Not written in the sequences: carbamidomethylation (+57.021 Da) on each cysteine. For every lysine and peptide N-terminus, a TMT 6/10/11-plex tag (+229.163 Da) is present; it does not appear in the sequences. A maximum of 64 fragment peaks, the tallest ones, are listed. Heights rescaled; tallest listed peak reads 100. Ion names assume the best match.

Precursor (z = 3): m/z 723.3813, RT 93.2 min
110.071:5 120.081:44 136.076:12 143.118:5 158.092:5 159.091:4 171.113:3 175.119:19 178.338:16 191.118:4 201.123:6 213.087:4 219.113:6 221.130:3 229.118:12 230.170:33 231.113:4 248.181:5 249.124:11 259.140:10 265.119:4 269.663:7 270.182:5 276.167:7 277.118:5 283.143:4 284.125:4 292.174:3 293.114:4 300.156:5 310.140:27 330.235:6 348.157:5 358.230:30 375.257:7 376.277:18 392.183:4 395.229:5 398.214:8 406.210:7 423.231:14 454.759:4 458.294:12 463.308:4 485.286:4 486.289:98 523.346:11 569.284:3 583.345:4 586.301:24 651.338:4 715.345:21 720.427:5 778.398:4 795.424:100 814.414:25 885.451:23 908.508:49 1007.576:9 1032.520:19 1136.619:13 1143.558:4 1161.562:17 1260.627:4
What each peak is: 120.081: Imm-F | 136.076: Imm-Y | 143.118: int(AV-CO) | 158.092: y(1)-NH3 | 171.113: int(AV) | 175.119: y(1) | 191.118: int(FA-CO) | 201.123: int(DL-CO) | 213.087: int(PD) | 219.113: int(FA) | 221.130: int(FT-CO) | 229.118: int(DL) | 230.170: intact tag | 231.113: int(FT-H2O) | 249.124: int(FT) | 259.140: y(2)-NH3 | 265.119: int(EY-CO) | 276.167: y(2) | 277.118: int(EF) | 293.114: int(EY) | 300.156: int(AVE) | 310.140: int(PPD) | 330.235: a(1) | 348.157: int(EFA) | 358.230: b(1) | 392.183: int(VEY) | 406.210: y(3)-NH3 | 458.294: a(2) | 486.289: b(2) | 583.345: b(3) | 586.301: y(4) | 651.338: int(PPDLVE) | 715.345: y(5) | 778.398: b(5)-NH3 | 795.424: b(5) | 814.414: y(6) | 885.451: y(7) | 908.508: b(6) | 1007.576: b(7) | 1032.520: y(8) | 1136.619: b(8) | 1143.558: y(9)-H2O | 1161.562: y(9) | 1260.627: y(10)
Candidate: QQPPDLVEFAVEYFTR
Match confidence: very strong, 99%
Modifications: only the fixed ones
Elemental formula: C98[13C]4H151N22[15N]O29
Precursor mass error: +3.1 ppm
Protein: cAMP-dependent protein kinase type II-alpha regulatory subunit (PRKAR2A, P13861)
Position in protein: 24-39
Organism: Homo sapiens
Measured neutral mass: 2167.122 Da
Residues the ladder does not order: P4-D5, Y13-F14

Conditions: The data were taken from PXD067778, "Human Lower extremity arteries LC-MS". The sample comes from Homo sapiens. Recorded for this sample: material: lower extremity artery. Enzyme used for proteolysis: trypsin. The peptide ions were fragmented by HCD; the mass spectrometer was TripleTOF 5600.